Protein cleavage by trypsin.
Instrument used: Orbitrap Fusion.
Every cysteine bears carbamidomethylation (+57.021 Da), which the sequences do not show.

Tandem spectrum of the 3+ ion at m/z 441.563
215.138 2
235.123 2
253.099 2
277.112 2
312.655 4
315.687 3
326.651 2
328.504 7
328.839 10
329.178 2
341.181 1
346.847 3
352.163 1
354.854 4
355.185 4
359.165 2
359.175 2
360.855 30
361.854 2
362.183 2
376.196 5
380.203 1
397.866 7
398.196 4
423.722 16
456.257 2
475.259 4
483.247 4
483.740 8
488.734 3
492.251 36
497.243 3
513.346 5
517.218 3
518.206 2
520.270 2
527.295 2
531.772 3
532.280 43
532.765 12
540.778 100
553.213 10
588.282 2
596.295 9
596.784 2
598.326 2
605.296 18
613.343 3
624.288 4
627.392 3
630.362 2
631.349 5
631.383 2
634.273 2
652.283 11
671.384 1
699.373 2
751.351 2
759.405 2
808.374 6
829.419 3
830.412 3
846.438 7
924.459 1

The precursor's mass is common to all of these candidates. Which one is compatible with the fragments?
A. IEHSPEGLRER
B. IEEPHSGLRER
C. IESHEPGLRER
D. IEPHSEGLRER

Answer: D (IEPHSEGLRER). The matched b and y ions number 6 for A, 4 for B, 4 for C and 9 for D.

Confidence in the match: high
Fragment annotation: a2 at 215.138, y5^2 at 315.687, y8^3 at 328.504, y9^3 at 360.855, y6^2 at 380.203, y7^2 at 423.722, EGLR internal at 456.257, y8-H2O^2 at 483.247, y8-NH3^2 at 483.740, y8^2 at 492.251, y9-H2O^2 at 531.772, y9^2 at 540.778, y10-H2O^2 at 596.295, y10-NH3^2 at 596.784, y10^2 at 605.296, y5-NH3 at 613.343, y5 at 630.362, y6 at 759.405, y7 at 846.438